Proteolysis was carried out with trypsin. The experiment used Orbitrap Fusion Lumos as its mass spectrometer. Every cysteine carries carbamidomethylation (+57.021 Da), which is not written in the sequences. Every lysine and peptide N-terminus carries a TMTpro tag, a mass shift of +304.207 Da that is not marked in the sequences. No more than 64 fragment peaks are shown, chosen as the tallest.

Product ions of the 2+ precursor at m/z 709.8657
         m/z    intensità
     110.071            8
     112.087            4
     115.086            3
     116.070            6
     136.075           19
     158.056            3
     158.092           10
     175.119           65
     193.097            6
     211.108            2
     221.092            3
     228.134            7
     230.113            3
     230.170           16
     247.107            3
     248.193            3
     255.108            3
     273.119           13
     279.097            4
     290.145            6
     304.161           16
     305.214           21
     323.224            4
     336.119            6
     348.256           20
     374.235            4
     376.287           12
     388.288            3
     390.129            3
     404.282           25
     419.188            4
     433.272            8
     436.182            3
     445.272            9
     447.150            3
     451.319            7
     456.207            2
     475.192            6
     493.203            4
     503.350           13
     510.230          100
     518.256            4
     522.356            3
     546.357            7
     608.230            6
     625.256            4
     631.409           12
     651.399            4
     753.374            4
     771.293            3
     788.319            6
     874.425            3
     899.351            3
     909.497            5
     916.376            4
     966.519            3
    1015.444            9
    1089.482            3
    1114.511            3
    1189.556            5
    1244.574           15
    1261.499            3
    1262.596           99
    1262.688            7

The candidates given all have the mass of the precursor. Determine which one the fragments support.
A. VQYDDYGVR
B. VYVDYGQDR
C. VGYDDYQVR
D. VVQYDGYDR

The peptide is VVQYDGYDR (D). Totals of matched b and y ions: 3 for A, 4 for B, 3 for C and 12 for D.

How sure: firm
Fragment ions: y4 (510.23), y1 (175.12), b1 (404.28), tag ion (305.21), Y immonium (136.08), b2 (503.35), y2-NH3 (273.12), a1 (376.29), b3 (631.41), y1-NH3 (158.09), y8 (1015.44), int. VQ (228.13), int. GY-CO (193.10), y5-NH3 (608.23), int. YDG (336.12), y6 (788.32), y2 (290.15), b5 (909.50), y5 (625.26), y7 (916.38), int. YD (279.10), y4-NH3 (493.20), R-NH3 immonium (112.09), b6 (966.52), y3-NH3 (436.18), y6-NH3 (771.29), int. GY (221.09), y7-NH3 (899.35), y4-NH3++ (247.11)